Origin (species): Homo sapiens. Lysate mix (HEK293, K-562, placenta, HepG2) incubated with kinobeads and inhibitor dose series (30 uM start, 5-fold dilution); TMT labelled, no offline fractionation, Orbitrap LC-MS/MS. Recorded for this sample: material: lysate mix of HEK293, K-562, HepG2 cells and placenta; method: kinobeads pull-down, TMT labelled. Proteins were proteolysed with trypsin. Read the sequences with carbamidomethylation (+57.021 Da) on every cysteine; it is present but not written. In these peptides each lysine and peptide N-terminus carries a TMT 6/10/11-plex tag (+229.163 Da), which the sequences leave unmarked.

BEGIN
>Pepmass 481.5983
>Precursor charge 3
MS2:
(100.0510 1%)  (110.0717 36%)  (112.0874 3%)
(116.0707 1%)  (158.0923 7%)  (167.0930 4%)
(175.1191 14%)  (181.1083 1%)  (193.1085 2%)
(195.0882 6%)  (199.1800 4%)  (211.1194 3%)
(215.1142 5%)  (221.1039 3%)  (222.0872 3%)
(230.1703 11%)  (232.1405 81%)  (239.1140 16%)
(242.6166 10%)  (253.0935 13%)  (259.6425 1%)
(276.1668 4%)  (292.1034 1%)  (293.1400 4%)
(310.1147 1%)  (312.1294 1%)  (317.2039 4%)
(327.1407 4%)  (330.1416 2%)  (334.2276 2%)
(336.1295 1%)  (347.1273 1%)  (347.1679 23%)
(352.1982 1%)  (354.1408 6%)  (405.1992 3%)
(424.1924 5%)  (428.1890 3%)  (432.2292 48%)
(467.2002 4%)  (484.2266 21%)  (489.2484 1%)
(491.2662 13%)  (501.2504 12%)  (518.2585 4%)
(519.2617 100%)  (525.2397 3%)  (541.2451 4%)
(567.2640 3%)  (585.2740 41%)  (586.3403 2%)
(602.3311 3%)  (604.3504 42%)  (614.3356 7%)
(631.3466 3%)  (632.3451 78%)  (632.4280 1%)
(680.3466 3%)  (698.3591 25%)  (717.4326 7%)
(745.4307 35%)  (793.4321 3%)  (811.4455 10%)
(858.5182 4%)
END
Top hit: SDSILLTHDGR
Match confidence: 99%
Mods: only the fixed ones; Formula: C58[13C]4H104N17[15N]O21; Monoisotopic mass: 1441.7728 Da; Intensity explained: 91%; Cleavages seen: 10 of 10; Protein match: Serine/threonine-protein kinase PAK 4 (PAK4, O96013)
Fragment annotation: 110.0717 Imm-H, 112.0874 Imm-R-NH3, 158.0923 y1-NH3, 175.1191 y1, 211.1194 internal TH-CO, 215.1142 y2-NH3, 221.1039 internal TH-H2O, 230.1703 intact tag, 232.1405 y2, 239.1140 internal TH, 242.6166 y4²⁺, 253.0935 internal HD, 293.1400 y5²⁺, 310.1147 internal HDG, 317.2039 b1, 330.1416 y3-NH3, 336.1295 internal THD-H2O, 347.1679 y3, 352.1982 internal LTH, 354.1408 internal THD, 432.2292 b2, 467.2002 y4-NH3, 484.2266 y4, 491.2662 a3, 501.2504 b3-H2O, 519.2617 b3, 567.2640 y5-H2O, 585.2740 y5, 604.3504 a4, 614.3356 b4-H2O, 632.3451 b4, 680.3466 y6-H2O, 698.3591 y6, 717.4326 a5, 745.4307 b5, 793.4321 y7-H2O, 811.4455 y7, 858.5182 b6